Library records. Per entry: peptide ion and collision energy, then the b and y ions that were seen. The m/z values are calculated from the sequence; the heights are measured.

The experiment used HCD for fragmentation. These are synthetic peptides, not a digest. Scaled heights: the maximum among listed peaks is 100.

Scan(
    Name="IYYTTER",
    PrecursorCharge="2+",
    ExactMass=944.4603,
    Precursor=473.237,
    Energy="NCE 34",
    mzs=[175.119,277.155,304.162,405.209,506.257,669.320,832.384],
    intensities=[31,8,2,7,25,100,44],
    ann=["y1","b2","y2","y3","y4","y5","y6"]
)

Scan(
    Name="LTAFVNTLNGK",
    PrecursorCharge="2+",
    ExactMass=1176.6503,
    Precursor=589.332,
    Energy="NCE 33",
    mzs=[147.113,204.134,215.139,286.176,318.177,431.261,433.245,446.748,532.309,532.313,646.352,646.356,745.420,747.404,892.489,963.526,1064.573],
    intensities=[5,14,41,10,50,24,6,4,30,30,84,84,83,2,72,100,32],
    ann=["y1","y2","b2","b3","y3","y4","b4","y8^2","y5","b5","y6","b6","y7","b7","y8","y9","y10"]
)

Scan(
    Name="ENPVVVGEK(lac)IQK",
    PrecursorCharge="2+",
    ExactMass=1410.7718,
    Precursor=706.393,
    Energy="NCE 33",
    mzs=[147.113,244.093,275.171,341.146,569.311,824.415,1024.531,1137.615,1265.674],
    intensities=[23,4,100,35,4,60,10,59,9],
    ann=["y1","b2","y2","b3","b10^2","b8","b9","b10","b11"]
)

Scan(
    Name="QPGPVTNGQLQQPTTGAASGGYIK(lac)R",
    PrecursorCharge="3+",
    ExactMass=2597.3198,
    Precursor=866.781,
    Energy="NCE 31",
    mzs=[175.119,226.119,375.235,479.261,488.319,526.280,580.309,651.382,675.854,694.352,708.404,751.373,765.425,852.457,879.432,923.495,924.484,992.516,994.532,1051.553,1120.575,1152.601,1235.638,1248.633,1253.648,1345.686,1350.701,1478.760,1547.781],
    intensities=[49,25,21,14,11,1,3,1,24,7,19,8,64,59,43,56,23,16,31,58,31,31,4,16,14,4,100,5,3],
    ann=["y1","b2","y2","b5","y3","y10^2","b6","y4","y13^2","b7","y5","b8","y6","y7","b9","y8","y17^2","b10","y9","y10","b11","y11","y24^2","b12","y12","b13","y13","y14","b15"]
)

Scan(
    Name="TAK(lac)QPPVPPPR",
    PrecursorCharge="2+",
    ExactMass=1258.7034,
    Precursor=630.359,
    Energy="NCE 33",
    mzs=[173.092,175.119,272.172,331.703,348.190,369.224,373.208,380.229,466.277,501.267,565.346,662.398,759.451,794.441,887.510,1087.626],
    intensities=[4,32,6,2,3,3,24,23,45,3,2,14,100,2,15,8],
    ann=["b2","y1","y2","y6^2","b6^2","y3","b3","y7^2","y4","b4","y5","y6","y7","b7","y8","y9"]
)

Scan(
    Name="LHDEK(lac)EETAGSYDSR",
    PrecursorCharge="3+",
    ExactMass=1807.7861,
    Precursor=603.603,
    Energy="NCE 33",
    mzs=[175.119,251.150,262.151,270.624,314.140,348.172,366.177,377.178,412.693,477.214,495.220,527.738,540.241,627.273,684.295,695.336,755.332,824.378,856.380,953.421,985.422,1054.469,1114.465,1125.506],
    intensities=[15,20,58,1,2,5,9,12,7,4,11,6,16,20,100,31,44,30,22,18,6,5,1,1],
    ann=["y1","b2","y2","y4^2","y5^2","b5^2","b3","y3","b6^2","b7^2","b4","b8^2","y4","y5","y6","b5","y7","b6","y8","b7","y9","b8","y10","b9"]
)

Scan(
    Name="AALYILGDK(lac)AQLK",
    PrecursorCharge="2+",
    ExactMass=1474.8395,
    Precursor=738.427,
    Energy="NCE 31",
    mzs=[143.081,147.113,256.166,260.197,388.255,416.232,419.229,459.293,610.848,659.409,774.436,817.445,831.457,944.541,1057.625,1220.688,1329.741],
    intensities=[28,100,67,45,13,5,57,27,12,14,18,5,59,93,52,26,2],
    ann=["b2","y1","b3","y2","y3","y7^2","b4","y4","y10^2","y5","y6","b8","y7","y8","y9","y10","b12"]
)

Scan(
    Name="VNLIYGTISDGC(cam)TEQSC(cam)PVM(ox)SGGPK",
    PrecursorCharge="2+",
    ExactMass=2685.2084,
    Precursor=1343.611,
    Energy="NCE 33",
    mzs=[214.119,244.166,301.187,327.203,358.208,440.287,445.241,592.276,603.350,788.397,1725.688],
    intensities=[92,5,5,100,12,16,29,12,5,43,7],
    ann=["b2","y2","y3","b3","y4","b4","y5","y6","b5","y8","y16"]
)

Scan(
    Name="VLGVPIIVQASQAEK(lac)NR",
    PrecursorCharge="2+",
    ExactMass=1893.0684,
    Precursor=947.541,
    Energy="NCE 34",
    mzs=[175.119,213.160,270.181,289.162,369.250,466.302,489.278,552.276,579.386,618.321,689.358,692.471,763.420,817.416,904.448,975.485,1103.544,1202.612,1315.696,1428.781,1525.833,1681.923],
    intensities=[7,31,56,3,5,2,8,1,3,5,8,1,2,5,21,27,35,45,27,7,100,3],
    ann=["y1","b2","b3","y2","b4","b5","y3","y9^2","b6","y4","y5","b7","y13^2","y6","y7","y8","y9","y10","y11","y12","y13","y15"]
)

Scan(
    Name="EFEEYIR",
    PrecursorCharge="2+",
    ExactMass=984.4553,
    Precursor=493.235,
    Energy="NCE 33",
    mzs=[175.119,277.118,288.203,406.161,428.714,451.266,580.309,709.352,856.420],
    intensities=[64,9,39,1,1,83,82,100,9],
    ann=["y1","b2","y2","b3","y6^2","y3","y4","y5","y6"]
)

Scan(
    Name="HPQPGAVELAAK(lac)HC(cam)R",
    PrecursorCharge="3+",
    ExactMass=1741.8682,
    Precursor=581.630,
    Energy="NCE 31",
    mzs=[175.119,230.619,235.119,259.130,294.648,363.178,408.704,465.246,472.209,536.283,588.289,642.330,687.357,754.886,784.886,803.412,816.400,929.484,1071.558,1271.674],
    intensities=[91,5,84,12,19,5,40,9,4,5,22,5,26,5,2,10,100,16,9,3],
    ann=["y1","b4^2","b2","b5^2","b6^2","b3","b8^2","b9^2","y3","b11^2","b6","y11^2","b7","y13^2","b14^2","y14^2","b8","b9","b11","b12"]
)

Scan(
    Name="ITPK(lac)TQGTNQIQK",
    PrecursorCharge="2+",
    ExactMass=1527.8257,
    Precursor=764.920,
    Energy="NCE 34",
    mzs=[147.113,215.139,275.171,388.255,630.357,657.854,788.426,916.485,1017.532,1217.648,1314.701],
    intensities=[24,22,14,9,11,100,30,18,90,20,43],
    ann=["y1","b2","y2","y3","y5","y11^2","y7","y8","y9","y10","y11"]
)

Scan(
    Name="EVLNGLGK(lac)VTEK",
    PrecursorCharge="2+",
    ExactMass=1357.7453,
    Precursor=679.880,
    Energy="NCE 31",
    mzs=[147.113,229.118,276.155,342.202,377.203,423.750,452.261,456.245,476.271,509.282,513.267,565.824,615.359,676.388,683.372,733.409,846.493,883.488,903.515,1017.557,1130.642],
    intensities=[34,86,12,8,38,4,5,2,40,8,6,5,2,14,2,100,20,1,59,56,36],
    ann=["y1","b2","y2","b3","y3","y7^2","y8^2","b4","y4","y9^2","b5","y10^2","y11^2","y5","b7","y6","y7","b8","y8","y9","y10"]
)